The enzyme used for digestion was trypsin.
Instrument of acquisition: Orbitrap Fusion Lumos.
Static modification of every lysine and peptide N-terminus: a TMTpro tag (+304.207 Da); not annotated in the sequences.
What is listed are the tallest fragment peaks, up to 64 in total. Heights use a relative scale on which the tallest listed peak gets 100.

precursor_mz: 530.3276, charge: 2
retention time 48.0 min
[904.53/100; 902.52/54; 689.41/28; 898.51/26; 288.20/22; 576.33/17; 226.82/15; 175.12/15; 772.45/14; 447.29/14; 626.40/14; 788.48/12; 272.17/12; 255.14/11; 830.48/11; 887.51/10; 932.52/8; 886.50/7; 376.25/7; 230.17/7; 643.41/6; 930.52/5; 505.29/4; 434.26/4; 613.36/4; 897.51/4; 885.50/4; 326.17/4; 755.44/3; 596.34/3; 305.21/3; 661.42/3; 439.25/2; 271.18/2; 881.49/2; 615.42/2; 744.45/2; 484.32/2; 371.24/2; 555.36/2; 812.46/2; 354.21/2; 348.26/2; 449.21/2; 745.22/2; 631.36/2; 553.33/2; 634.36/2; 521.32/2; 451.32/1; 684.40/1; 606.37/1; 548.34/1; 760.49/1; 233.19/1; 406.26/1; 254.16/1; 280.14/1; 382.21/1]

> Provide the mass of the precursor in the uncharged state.
From (m/z − 1.00728) × 2 we get 1058.641 Da.

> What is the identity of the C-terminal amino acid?
R, arginine.

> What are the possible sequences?
EAALVPR (0.99)

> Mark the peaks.
175.12 y1, 254.16 y2-18, 255.14 y2-17, 272.17 y2, 305.21 intact tag, 354.21 y3-17, 371.24 y3, 406.26 a1, 434.26 b1, 484.32 y4, 505.29 b2, 521.32 precursor-18^2, 548.34 a3, 555.36 y5, 576.33 b3, 626.40 y6, 661.42 a4, 689.41 b4, 760.49 a5, 788.48 b5

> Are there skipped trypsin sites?
No missed cleavages.

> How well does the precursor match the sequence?
Calculated m/z 530.3277 implies an error of -0.2 ppm.

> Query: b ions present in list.
b1, b2, b3, b4 and b5.

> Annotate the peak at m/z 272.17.
m/z 272.17 is due to y2, that is, the last 2 residues (PR), charge 1+.